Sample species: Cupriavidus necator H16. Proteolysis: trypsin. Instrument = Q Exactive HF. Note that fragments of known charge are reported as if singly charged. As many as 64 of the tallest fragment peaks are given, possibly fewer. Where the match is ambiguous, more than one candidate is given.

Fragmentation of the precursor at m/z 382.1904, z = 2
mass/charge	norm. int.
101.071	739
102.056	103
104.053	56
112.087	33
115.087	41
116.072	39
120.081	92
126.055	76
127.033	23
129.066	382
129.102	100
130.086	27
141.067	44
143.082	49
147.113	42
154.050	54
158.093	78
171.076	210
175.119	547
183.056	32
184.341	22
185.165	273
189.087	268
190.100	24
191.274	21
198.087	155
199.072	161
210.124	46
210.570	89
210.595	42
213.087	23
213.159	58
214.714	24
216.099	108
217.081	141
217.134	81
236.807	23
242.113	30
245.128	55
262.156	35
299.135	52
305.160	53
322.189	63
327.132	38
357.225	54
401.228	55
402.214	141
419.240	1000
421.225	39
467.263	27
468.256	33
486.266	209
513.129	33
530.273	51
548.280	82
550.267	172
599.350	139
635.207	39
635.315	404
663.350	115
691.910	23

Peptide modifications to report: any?
The answer is no.

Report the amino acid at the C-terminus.
Arginine, written R.

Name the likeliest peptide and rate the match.
GASEPFR (0.99)

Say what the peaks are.
* 175.119 = y1
* 322.189 = y2
* 419.240 = y3
* 548.280 = y4
* 635.315 = y5
* 129.066 = b2
* 216.099 = b3
* 158.093 = y1-NH3
* 305.160 = y2-NH3
* 401.228 = y3-H2O
* 402.214 = y3-NH3
* 530.273 = y4-H2O
* 198.087 = b3-H2O
* 327.132 = b4-H2O
* 101.071 = a2
* 189.087 = int(SE-CO)
* 199.072 = int(SE-H2O)
* 217.081 = int(SE)
* 217.134 = int(PF-CO)
* 245.128 = int(PF)
* 102.056 = immonium E
* 112.087 = immonium R-NH3
* 120.081 = immonium F

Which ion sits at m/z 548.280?
Ion y4 is the peak at m/z 548.280: the last 4 residues (EPFR), charge 1+.

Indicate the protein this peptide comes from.
Helix-turn-helix XRE-family like protein (H16_B1672, Q0K0L7), residues 9 to 15.

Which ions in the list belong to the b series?
b2 and b3.